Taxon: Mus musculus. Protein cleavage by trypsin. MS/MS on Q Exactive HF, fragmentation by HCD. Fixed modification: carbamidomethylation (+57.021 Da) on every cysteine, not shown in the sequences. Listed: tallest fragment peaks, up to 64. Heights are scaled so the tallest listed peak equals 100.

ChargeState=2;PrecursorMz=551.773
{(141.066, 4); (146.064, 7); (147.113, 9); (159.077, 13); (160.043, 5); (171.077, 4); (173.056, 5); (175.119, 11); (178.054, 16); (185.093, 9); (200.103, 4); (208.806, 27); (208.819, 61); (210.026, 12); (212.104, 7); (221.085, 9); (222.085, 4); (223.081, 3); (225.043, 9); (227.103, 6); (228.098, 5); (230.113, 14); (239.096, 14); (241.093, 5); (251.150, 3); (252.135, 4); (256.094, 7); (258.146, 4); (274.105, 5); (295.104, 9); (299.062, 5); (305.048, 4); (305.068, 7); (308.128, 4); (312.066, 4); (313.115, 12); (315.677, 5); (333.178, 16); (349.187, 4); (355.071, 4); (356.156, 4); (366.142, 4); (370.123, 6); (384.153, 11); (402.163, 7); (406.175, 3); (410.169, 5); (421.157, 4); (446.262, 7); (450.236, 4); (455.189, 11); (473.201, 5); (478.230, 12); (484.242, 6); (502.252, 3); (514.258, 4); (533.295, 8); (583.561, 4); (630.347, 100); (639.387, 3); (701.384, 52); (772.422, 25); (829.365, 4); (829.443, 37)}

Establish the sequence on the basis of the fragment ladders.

Charge 2+ and m/z 551.773 put the neutral mass of the precursor at 1101.531 Da.

Starting from water plus a proton (19.018), the y series reads from the C-terminus:
y1 147.113: +128.095 = K
y(n) 333.178: +186.065 = tentatively W, or A + D, or E + G, order unknown
y(n) 446.262: +113.084 = L/I
y(n) 533.295: +87.033 = S
y(n) 630.347: +97.052 = P
y(n) 701.384: +71.037 = A
y(n) 772.422: +71.038 = A
y(n) 829.443: +57.021 = G
From the last y ion to the intact peptide (MH+): 273.10 = tentatively C(+57.02) + L/I, or S + W, order unknown

b series, read from the N-terminus, starting from a proton (1.007):
b2 173.056: +172.049 = tentatively D + G, order unknown
b3 274.105: +101.049 = T
b(n) 402.163: +128.058 = tentatively Q, or A + G, order unknown
b(n) 473.201: +71.038 = A

So far the sequence reads [gap 172.049]TGAAPSL[gap 186.065]K, with masses in place of the unread parts. Any L could be I.

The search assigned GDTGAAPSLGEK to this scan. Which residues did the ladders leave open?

- GD: calculated 172.048, observed 172.049
- GE: calculated 186.064, observed 186.065
The whole peptide comes to 1101.530 Da, against 1101.531 measured.

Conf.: near certain, 99%
Fragment ions: TG-H2O internal 141.066 | y1 147.113 | TG internal 159.077 | b2 173.056 | PS internal 185.093 | GAA internal 200.103 | TGA-H2O internal 212.104 | TGA internal 230.113 | b3-H2O 256.094 | y2-H2O 258.146 | b3 274.105 | b4-H2O 313.115 | y6 2+ 315.677 | y3 333.178 | b5-H2O 384.153 | b5 402.163 | y4 446.262 | b6-H2O 455.189 | b6 473.201 | PSLGE internal 484.242 | y11-H2O 2+ 514.258 | y5 533.295 | y6 630.347 | y7 701.384 | y8 772.422 | y9 829.443